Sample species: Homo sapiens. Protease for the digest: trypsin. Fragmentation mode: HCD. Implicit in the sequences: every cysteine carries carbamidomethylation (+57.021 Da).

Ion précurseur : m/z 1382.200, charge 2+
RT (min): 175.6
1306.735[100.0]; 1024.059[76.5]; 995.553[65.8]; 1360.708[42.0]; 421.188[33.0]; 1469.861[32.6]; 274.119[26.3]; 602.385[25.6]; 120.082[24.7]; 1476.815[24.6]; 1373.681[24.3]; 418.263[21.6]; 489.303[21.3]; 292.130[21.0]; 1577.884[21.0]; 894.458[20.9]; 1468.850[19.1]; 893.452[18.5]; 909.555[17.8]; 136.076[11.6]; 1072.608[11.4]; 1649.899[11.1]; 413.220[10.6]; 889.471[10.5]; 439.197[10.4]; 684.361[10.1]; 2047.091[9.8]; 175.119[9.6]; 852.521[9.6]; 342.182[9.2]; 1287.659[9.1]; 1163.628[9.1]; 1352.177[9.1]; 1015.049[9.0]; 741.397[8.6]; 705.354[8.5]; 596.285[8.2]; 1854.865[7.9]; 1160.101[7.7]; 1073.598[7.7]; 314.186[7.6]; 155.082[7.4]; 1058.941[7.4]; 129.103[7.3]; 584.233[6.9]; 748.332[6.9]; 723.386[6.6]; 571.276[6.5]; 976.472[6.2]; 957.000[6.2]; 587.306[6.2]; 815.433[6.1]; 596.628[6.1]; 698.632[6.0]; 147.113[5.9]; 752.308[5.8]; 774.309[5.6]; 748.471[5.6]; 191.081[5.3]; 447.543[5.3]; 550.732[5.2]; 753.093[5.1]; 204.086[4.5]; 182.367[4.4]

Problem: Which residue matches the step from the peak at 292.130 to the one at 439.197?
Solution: Delta = 147.067; match: phenylalanine (F) (residue mass 147.068).

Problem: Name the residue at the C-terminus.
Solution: K, lysine.

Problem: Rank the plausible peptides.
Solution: (+43.01)-FTFYDGPPFATGLPHYGHILAGTIK
Confidence: 0.99

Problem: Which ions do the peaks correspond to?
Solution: 147.113 [y1 +K]; 418.263 [y4 +GTI]; 489.303 [y5 +A]; 602.385 [y6 +L]; 852.521 [y8 +HI]; 909.555 [y9 +G]; 1072.608 [y10 +Y]; 1306.735 [y12 +PH]; 1476.815 [y14 +GL]; 1577.884 [y15 +T]; 995.553 [y19++]; 2047.091 [y20 +G]; 1024.059 [y20++]; 191.081 [b1 +(+43.01)-F]; 292.130 [b2 +T]; 439.197 [b3 +F]; 774.309 [b6 +YDG]; 1854.865 [b16]; 129.103 [y1-H2O]; 1015.049 [y20-H2O++]; 274.119 [b2-H2O]; 421.188 [b3-H2O]; 1373.681 [p-NH3++]; 155.082 [int GP]; 342.182 [int PPF]; 413.220 [int PPFA]; 120.082 [F immonium]; 136.076 [Y immonium]

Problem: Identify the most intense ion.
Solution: Identity of m/z 1306.735: y12 - the last 12 residues (PHYGHILAGTIK), charge 1+.

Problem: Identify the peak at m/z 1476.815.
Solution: Ion y14 is the peak at m/z 1476.815: the last 14 residues (GLPHYGHILAGTIK), charge 1+.